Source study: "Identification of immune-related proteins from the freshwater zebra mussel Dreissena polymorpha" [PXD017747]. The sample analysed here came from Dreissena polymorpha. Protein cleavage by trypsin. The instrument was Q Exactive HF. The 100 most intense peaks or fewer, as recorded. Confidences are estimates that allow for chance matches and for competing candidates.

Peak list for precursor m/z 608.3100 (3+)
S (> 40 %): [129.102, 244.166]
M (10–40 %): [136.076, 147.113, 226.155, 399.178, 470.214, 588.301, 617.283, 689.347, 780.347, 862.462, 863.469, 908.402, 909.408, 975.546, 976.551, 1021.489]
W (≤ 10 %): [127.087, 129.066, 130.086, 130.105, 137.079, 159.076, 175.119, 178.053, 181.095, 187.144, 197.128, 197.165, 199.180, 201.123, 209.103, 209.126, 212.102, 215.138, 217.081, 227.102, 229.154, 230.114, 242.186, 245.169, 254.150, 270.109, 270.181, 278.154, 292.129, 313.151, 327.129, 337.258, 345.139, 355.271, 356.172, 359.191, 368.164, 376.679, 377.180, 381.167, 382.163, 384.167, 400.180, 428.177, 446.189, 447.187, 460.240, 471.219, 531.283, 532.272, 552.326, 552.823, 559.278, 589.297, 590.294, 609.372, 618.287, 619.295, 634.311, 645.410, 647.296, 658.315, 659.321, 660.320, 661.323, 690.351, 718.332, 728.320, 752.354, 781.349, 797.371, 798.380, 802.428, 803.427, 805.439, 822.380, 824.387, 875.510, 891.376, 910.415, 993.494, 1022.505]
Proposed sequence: NFHAFYQLITGATDPK - almost certain
Molecular formula: C85H123N21O24; Intensity explained: 68%; Backbone bonds with an ion: 13 of 15; Source protein: Myosin ID (DPMN_061933, A0A9D4HHM2)
Explained peaks: [(129.07, "internal GA"), (129.10, "y1-H2O"), (130.09, "y1-NH3"), (130.11, "y1-H2O iso1"), (136.08, "imm(Y)"), (137.08, "imm(Y) iso1"), (147.11, "y1"), (159.08, "internal TG"), (187.14, "internal IT-CO"), (197.13, "internal IT-H2O"), (209.10, "internal HA"), (212.10, "internal TGA-H2O"), (215.14, "internal IT"), (217.08, "internal TD"), (226.16, "y2-H2O"), (230.11, "internal TGA"), (244.17, "y2"), (245.17, "y2 iso1"), (292.13, "internal YQ"), (345.14, "internal GATD"), (356.17, "internal FHA"), (359.19, "y3"), (381.17, "b3-H2O"), (382.16, "b6-NH3^2+"), (399.18, "b3"), (400.18, "b3 iso1"), (446.19, "b7-NH3^2+"), (460.24, "y4"), (470.21, "b4"), (471.22, "b4 iso1"), (531.28, "y5"), (559.28, "b9-NH3^2+"), (588.30, "y6"), (617.28, "b5"), (618.29, "b5 iso1"), (619.30, "b5 iso2"), (689.35, "y7"), (690.35, "y7 iso1"), (752.35, "a6"), (780.35, "b6"), (781.35, "b6 iso1"), (802.43, "y8"), (803.43, "y8 iso1"), (891.38, "b7-NH3"), (908.40, "b7"), (909.41, "b7 iso1"), (910.42, "b7 iso2"), (993.49, "a8"), (1021.49, "b8")]